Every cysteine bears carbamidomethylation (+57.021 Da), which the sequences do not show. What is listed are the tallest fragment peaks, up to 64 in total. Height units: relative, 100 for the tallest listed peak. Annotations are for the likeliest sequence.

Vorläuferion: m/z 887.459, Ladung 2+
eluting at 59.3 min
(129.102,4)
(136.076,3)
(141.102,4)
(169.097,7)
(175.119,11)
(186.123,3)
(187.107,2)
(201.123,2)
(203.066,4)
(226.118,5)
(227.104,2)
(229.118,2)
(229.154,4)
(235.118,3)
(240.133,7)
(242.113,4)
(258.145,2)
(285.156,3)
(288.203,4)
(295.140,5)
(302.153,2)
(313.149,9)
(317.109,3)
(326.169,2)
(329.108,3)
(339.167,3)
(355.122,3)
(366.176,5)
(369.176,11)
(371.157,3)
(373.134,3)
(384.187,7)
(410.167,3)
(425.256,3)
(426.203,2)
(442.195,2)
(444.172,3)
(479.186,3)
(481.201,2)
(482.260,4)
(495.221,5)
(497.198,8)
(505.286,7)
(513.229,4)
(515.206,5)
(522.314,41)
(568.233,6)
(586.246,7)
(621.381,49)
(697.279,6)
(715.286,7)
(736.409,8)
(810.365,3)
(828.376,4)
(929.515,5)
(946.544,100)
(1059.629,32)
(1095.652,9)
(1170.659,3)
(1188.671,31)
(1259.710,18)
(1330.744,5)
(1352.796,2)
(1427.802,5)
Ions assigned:
175.119 → y1
288.203 → y2
425.256 → y3
522.314 → y4
621.381 → y5
736.409 → y6
946.544 → y8
1059.629 → y9
1188.671 → y10
1259.710 → y11
1330.744 → y12
1427.802 → y13
203.066 → b2
444.172 → b5
515.206 → b6
586.246 → b7
715.286 → b8
828.376 → b9
505.286 → y4-NH3
929.515 → y8-NH3
1170.659 → y10-H2O
329.108 → b4-H2O
497.198 → b6-H2O
568.233 → b7-H2O
697.279 → b8-H2O
810.365 → b9-H2O
141.102 → PA-CO internal
169.097 → PA internal
201.123 → LD-CO internal
226.118 → GPA internal
229.118 → LD internal
235.118 → PH internal
240.133 → PAA internal
242.113 → SGP internal
313.149 → SGPA internal
326.169 → PLD internal
369.176 → PAAE internal
482.260 → PAAEL internal
Best candidate: SDSGPAAELPLDVPHIR (almost certain)
Mods: none | Elemental formula: C77H124N22O26 | Matched intensity: 83% | From protein: Trem-like transcript 1 protein (TREML1, Q86YW5) | Position in protein: 217-233 | Organism: Homo sapiens | Measured neutral mass: 1772.903 Da | Residues whose order the peaks leave open: S1-D2, S3-G4, P10-L11

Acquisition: The specimen is from Homo sapiens. Experimental condition: clinical group: rheumatoid arthritis; material: CD14+ monocytes; treatment: tocilizumab; time: 4 months; method: LC-MS/MS Q Exactive. The data were collected using HCD fragmentation.